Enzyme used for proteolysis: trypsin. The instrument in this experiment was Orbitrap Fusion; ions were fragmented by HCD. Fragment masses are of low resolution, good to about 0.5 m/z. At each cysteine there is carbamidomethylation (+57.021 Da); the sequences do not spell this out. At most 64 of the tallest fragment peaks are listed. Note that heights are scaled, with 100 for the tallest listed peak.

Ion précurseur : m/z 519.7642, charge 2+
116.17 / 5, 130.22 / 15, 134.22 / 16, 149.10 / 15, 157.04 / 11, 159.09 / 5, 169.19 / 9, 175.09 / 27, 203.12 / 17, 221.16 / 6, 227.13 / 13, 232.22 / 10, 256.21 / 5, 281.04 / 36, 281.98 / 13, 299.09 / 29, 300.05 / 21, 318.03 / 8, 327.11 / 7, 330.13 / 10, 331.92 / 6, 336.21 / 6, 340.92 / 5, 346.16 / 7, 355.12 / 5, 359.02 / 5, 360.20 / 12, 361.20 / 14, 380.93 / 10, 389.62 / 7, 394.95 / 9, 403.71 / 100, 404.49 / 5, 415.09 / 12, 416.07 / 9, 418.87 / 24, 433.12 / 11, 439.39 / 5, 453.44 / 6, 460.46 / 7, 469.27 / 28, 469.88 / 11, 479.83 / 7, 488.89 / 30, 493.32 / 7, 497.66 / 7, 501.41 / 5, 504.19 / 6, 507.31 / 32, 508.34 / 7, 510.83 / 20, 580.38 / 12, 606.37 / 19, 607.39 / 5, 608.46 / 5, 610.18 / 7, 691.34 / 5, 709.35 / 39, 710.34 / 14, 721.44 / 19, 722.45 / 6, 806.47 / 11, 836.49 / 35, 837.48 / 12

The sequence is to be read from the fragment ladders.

Charge 2+ and m/z 519.7642 put the neutral mass of the precursor at 1037.514 Da.

y series, reading in from the C-terminus, initial value water plus a proton (19.018):
y2 232.22: +213.20 = possibly G + R, or N + V
y3 360.20: +127.98 = K/Q
y4 507.31: +147.11 = F
y5 606.37: +99.06 = V
y6 721.44: +115.07 = D
y7 836.49: +115.05 = D
The gap from the last y ion to the whole peptide (MH+) is 202.03, which corresponds to possibly A + M, or D + S, or T + T

b series | from N-terminus | start H+ (1.007):
b2 203.12: +202.11 = possibly A + M, or D + S, or T + T
b3 318.03: +114.91 = D
b4 433.12: +115.09 = D

Combined: <gap 202.11>DDVF(K/Q)<gap 213.20>. These steps give only the mass of each gap.

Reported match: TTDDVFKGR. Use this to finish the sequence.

Gap 202.11 -> TT (202.095)
Gap 213.20 -> GR (213.123)
Whole peptide: calculated 1037.514 Da, measured 1037.514.

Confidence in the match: 99%
Ion assignments: 232.22 (y2), 360.20 (y3), 507.31 (y4), 606.37 (y5), 721.44 (y6), 361.20 (y6(2+)), 836.49 (y7), 418.87 (y7(2+)), 469.27 (y8(2+)), 203.12 (b2), 318.03 (b3), 433.12 (b4), 157.04 (y1-H2O), 415.09 (b4-H2O), 175.09 (y1 or a2), 510.83 (precursor-H2O(2+)), 508.34 (y4 iso1), 607.39 (y5 iso1), 722.45 (y6 iso1), 837.48 (y7 iso1)